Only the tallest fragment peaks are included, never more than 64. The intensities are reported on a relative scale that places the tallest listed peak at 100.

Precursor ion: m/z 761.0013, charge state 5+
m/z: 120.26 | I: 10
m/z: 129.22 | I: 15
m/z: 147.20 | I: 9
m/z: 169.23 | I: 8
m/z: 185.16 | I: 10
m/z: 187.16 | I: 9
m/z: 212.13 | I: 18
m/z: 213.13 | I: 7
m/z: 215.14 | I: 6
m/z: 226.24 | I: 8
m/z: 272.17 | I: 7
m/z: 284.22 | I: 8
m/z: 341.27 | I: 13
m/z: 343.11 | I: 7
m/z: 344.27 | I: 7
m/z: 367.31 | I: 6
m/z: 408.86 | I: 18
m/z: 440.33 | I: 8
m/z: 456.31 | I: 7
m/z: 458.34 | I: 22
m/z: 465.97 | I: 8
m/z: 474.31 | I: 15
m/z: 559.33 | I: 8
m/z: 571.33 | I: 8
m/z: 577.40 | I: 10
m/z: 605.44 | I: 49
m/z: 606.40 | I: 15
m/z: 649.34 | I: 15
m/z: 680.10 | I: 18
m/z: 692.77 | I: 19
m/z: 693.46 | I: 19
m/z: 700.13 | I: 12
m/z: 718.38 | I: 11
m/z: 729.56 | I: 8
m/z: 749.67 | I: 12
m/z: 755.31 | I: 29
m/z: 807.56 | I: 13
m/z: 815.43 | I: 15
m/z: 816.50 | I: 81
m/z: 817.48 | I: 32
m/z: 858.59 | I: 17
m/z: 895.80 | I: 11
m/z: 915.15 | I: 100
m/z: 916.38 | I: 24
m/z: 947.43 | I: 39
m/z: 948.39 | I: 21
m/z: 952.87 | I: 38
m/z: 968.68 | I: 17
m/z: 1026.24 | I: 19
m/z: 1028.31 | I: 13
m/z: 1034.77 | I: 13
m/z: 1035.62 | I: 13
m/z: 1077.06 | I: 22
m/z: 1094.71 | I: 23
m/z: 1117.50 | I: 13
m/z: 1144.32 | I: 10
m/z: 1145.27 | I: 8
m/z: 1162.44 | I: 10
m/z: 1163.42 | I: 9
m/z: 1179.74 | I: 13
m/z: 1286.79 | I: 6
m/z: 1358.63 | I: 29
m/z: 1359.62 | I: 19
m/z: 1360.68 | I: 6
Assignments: 120.26 -> Imm-F, 129.22 -> a1, 147.20 -> y1, 226.24 -> b2-H2O, 284.22 -> y2, 341.27 -> y3, 408.86 -> b7^2+, 458.34 -> b4, 474.31 -> b8^2+, 559.33 -> b10^2+, 571.33 -> y5, 577.40 -> a5, 605.44 -> b5, 606.40 -> b5 iso1, 680.10 -> y12^2+, 729.56 -> y13^2+, 815.43 -> y7, 816.50 -> b7, 817.48 -> b7 iso1, 895.80 -> y24^3+, 947.43 -> b8, 948.39 -> b8 iso1, 968.68 -> y17^2+, 1034.77 -> b28^3+, 1117.50 -> b10, 1358.63 -> y12, 1359.62 -> y12 iso1
Putative peptide: RSTIFPNMIGLTIAVHNGRQHVPVFVTDEMVGHK
Confidence: almost certain, 99%
Elemental formula: C169H270N50O46S2
Calculated mass: 3799.9767 Da
Bond coverage: 14 of 33
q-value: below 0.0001
Neutral mass: 3799.970 Da
Residues the ladder does not order: R1-I4, P6-N7, I9-G10, L11-N17, G18-H21, P23-T27, M30-V31

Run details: Protease for the digest: trypsin. Mass spectrometer: Orbitrap Fusion. Fragmentation method: HCD. The fragment scans are low resolution (about ±0.5 m/z).